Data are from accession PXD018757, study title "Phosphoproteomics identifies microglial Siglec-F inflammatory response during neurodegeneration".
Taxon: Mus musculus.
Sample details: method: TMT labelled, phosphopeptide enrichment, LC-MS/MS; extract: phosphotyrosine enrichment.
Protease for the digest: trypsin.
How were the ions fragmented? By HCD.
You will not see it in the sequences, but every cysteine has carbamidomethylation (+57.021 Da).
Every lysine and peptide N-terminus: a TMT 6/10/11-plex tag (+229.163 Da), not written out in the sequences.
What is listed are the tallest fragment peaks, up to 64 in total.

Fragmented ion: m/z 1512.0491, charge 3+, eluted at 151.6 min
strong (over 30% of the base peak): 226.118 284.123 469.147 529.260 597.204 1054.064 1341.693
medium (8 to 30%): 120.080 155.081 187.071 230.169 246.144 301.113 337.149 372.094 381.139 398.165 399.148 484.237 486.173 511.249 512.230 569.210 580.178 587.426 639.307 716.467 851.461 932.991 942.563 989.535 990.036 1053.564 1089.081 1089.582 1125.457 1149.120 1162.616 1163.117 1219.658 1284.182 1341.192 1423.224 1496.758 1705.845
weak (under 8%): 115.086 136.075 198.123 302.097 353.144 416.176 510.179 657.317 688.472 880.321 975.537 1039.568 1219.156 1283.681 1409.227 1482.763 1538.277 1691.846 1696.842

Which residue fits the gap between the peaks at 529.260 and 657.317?
The gap comes to 128.057. The residue that fits is glutamine (Q), residue mass 128.059.

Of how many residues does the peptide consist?
33 residues in total.

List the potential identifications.
KEPEERPTFEYLQAFLEDYFTSTEPQY[+79.9663]QPGENL - 98%

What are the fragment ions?
120.080 = imm(F), 136.075 = imm(Y), 230.169 = cleaved tag, 246.144 = y2, 284.123 = int. PGE, 301.113 = int. GEN, 398.165 = int. PGEN, 469.147 = int. PQY[+79.9663], 511.249 = y5-H2O, 512.230 = y5-NH3, 529.260 = y5, 587.426 = b1, 597.204 = int. PQY[+79.9663]Q, 639.307 = y6-H2O, 657.317 = y6, 688.472 = a2, 716.467 = b2, 851.461 = b10++, 932.991 = b11++, 942.563 = b4, 989.535 = b12++, 990.036 = b12++ M+1, 1053.564 = b13++, 1054.064 = b13++ M+1, 1089.081 = b14++, 1089.582 = b14++ M+1, 1125.457 = y9, 1162.616 = b15++, 1163.117 = b15++ M+1, 1219.156 = b16++, 1219.658 = b16++ M+1, 1283.681 = b17++, 1284.182 = b17++ M+1, 1341.192 = b18++, 1341.693 = b18++ M+1, 1538.277 = b21-NH3++, 1696.842 = b24-NH3++

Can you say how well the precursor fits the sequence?
Calc. m/z 1512.0522, error -2.0 ppm.

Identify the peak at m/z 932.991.
The ion observed at m/z 932.991 is b11++. It represents the first 11 residues (KEPEERPTFEY), charge 2+.

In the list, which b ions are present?
b1, b2, b4, b10, b11, b12, b13, b14, b15, b16, b17 and b18.